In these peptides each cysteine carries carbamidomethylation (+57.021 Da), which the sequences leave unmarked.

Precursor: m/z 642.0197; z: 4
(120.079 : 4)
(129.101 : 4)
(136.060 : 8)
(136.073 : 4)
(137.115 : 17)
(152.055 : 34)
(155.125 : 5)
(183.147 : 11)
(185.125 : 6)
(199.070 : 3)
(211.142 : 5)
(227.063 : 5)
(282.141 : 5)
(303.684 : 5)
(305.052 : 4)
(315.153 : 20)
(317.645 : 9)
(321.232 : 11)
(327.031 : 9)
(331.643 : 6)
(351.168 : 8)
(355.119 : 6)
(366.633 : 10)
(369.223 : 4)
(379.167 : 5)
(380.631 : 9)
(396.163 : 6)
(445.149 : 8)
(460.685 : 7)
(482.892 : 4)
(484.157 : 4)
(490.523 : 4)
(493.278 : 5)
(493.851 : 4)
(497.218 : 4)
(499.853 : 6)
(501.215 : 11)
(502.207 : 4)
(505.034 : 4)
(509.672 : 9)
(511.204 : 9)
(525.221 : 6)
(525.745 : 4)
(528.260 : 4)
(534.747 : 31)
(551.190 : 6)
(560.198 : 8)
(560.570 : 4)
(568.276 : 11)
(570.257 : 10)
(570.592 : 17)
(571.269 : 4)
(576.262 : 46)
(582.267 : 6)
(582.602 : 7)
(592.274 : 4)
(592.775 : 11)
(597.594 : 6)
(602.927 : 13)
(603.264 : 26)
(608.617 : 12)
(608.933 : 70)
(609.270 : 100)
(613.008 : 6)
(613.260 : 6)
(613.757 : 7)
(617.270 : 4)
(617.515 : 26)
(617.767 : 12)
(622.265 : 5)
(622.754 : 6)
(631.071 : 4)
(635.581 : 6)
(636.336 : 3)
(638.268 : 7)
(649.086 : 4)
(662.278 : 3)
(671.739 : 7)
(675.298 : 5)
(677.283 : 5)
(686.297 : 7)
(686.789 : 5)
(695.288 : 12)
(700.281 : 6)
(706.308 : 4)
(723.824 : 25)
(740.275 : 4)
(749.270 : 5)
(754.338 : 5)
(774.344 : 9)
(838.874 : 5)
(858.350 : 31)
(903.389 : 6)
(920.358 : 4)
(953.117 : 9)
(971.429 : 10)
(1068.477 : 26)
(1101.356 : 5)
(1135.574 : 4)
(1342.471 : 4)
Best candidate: R(+10)DS(ph)SSHEETPGSHPLYGHGECK(+8)
Probability: 55%
Runners-up: R(+10)DSS(ph)SHEETPGSHPLYGHGECK(+8) [25%]; R(+10)DSSS(ph)HEETPGSHPLYGHGECK(+8) [20%]
The doubt is over which residue is modified.
Protein match: Forkhead box protein P4 (FOXP4, Q8IVH2)
Precursor neutral mass: 2564.050 Da
Ion assignments for the first candidate: 136.073 is Y immonium, 137.115 is y1-H2O, 155.125 is y1, 183.147 is int PL-CO, 211.142 is int PL, 282.141 is b2, 315.153 is y2, 331.643 is b6-H3PO4^2, 351.168 is b3-H3PO4, 379.167 is int PGSH, 380.631 is b6^2, 396.163 is b7-H3PO4^2, 445.149 is b7^2, 460.685 is b8-H3PO4^2, 482.892 is y13^3, 484.157 is int HGEC, 499.853 is b13^3, 501.215 is y4, 509.672 is b8^2, 511.204 is b9-H3PO4^2, 525.221 is b5-H3PO4, 525.745 is y9-H2O^2, 534.747 is y9^2, 551.190 is b9-H2O^2, 560.198 is b9^2, 568.276 is int PLYGH, 603.264 is y10^2, 617.515 is prec-H3PO4^4, 617.767 is prec-H3PO4^4 M+1, 638.268 is y5, 662.278 is b6-H3PO4, 671.739 is b12-H2O^2, 675.298 is y12^2, 677.283 is y18^3, 695.288 is y6, 700.281 is b13-H3PO4^2, 706.308 is y19^3, 723.824 is y13^2, 740.275 is b13-H2O^2, 749.270 is b13^2, 774.344 is y14^2, 838.874 is y15^2, 858.350 is y7, 903.389 is y16^2, 920.358 is b8-H3PO4, 971.429 is y8, 1068.477 is y9, 1101.356 is b9-H2O, 1342.471 is b12-H2O

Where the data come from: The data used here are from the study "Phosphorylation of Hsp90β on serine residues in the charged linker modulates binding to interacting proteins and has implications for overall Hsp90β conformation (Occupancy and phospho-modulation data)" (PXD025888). The sample was sourced from Homo sapiens. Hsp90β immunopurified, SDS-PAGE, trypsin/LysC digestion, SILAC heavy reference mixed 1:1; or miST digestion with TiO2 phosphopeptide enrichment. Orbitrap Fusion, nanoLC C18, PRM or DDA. MS used: Orbitrap Fusion.